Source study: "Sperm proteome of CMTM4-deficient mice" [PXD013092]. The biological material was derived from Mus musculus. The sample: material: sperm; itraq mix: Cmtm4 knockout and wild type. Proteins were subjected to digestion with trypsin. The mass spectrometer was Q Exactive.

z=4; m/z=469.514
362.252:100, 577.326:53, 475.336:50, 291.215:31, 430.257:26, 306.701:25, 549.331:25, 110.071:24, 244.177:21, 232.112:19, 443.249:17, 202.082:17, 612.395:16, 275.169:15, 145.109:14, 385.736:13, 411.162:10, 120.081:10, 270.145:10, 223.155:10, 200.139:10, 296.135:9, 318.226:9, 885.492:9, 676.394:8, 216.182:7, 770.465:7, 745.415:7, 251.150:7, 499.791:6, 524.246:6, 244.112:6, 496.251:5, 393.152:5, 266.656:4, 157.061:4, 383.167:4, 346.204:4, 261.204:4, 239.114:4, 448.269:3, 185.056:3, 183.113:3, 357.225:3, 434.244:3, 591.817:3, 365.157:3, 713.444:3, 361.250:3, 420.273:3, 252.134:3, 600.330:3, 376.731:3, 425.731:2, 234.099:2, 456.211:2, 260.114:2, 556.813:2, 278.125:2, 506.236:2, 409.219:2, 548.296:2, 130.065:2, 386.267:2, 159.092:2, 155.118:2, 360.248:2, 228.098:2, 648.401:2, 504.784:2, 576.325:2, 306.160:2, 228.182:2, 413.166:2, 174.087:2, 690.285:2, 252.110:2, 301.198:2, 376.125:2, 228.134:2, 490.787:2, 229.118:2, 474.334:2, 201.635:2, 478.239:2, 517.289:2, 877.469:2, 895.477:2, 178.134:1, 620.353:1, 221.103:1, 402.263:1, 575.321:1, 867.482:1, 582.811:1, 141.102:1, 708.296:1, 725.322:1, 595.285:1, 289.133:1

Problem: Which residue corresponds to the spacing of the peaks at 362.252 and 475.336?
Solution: Gap 113.084: leucine or isoleucine (L/I), residue mass 113.084.

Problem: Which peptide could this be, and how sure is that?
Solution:
- [+144.1021]-VWFVSNIDGTHIAK[+144.1021]	99%

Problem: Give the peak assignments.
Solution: Imm-H (110.07); Imm-F (120.08); tag ion (145.11); Imm-W (159.09); internal-SN-CO (174.09); internal-NI-CO (200.14); internal-SN (202.08); a1 (216.18); internal-TH-H2O (221.10); internal-HI-CO (223.16); internal-NI (228.13); internal-ID (229.12); internal-TH (239.11); b1 (244.18); internal-HI (251.15); internal-GTH-H2O (278.13); y1 (291.22); internal-GTH (296.14); y4²⁺ (306.70); y5²⁺ (357.23); y2 (362.25); y6-H2O²⁺ (376.73); y6²⁺ (385.74); a2 (402.26); internal-GTHI (409.22); internal-DGTH (411.16); b2 (430.26); y7-H2O²⁺ (434.24); y7²⁺ (443.25); y3 (475.34); y8-H2O²⁺ (490.79); y8²⁺ (499.79); y9-NH3²⁺ (548.30); a3 (549.33); y9²⁺ (556.81); b3 (577.33); y10-NH3²⁺ (591.82); y10²⁺ (600.33); y4 (612.40); a4 (648.40); b4 (676.39); y5 (713.44); b5-H2O (745.42); y6 (770.47); y7-H2O (867.48); b6 (877.47); y7 (885.49)

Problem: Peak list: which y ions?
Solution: y1, y2, y3, y4, y5, y6, y7, y8, y9 and y10.

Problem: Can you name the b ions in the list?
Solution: b1, b2, b3, b4 and b6.

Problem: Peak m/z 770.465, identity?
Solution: That peak, m/z 770.465, is y6: the last 6 residues (GTHIAK), charge 1+.